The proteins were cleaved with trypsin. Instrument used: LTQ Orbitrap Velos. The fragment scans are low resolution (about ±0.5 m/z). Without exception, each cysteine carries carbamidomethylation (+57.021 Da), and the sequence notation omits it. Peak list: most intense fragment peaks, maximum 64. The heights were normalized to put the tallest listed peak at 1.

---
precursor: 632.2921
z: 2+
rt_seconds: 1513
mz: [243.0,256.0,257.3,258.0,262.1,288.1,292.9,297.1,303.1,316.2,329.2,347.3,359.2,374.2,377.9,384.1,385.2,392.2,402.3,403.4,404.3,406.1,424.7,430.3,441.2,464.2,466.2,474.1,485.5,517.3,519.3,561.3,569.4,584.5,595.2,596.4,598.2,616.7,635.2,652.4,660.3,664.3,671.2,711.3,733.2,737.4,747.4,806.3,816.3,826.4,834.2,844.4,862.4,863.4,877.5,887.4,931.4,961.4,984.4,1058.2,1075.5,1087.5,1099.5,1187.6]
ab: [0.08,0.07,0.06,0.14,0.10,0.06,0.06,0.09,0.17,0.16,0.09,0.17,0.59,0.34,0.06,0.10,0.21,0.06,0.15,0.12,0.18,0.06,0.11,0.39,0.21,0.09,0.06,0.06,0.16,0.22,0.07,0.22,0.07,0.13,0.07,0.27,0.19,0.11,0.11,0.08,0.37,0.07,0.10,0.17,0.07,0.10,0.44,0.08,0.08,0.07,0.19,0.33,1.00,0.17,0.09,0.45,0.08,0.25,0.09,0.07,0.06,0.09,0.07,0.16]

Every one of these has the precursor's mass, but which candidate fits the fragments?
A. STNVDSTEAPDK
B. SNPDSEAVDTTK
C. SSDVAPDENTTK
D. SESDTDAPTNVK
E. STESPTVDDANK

Chosen: A (STNVDSTEAPDK). Matched b and y ions per candidate: 13 for A, 1 for B, 1 for C, 1 for D and 3 for E.

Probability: 99%
Fragment matches: y2 262.1, b3 303.1, y3 359.2, y7 2+ or a4 374.2, b4-H2O 384.1, b4-NH3 385.2, b4 402.3, y4 430.3, b5 517.3, y6 660.3, y7 747.4, a8 806.3, b8-H2O 816.3, b8 834.2, y8 862.4, y8 13C 863.4, b9-H2O 887.4, y9 961.4, b10-H2O 984.4, y10 1075.5, b11-H2O 1099.5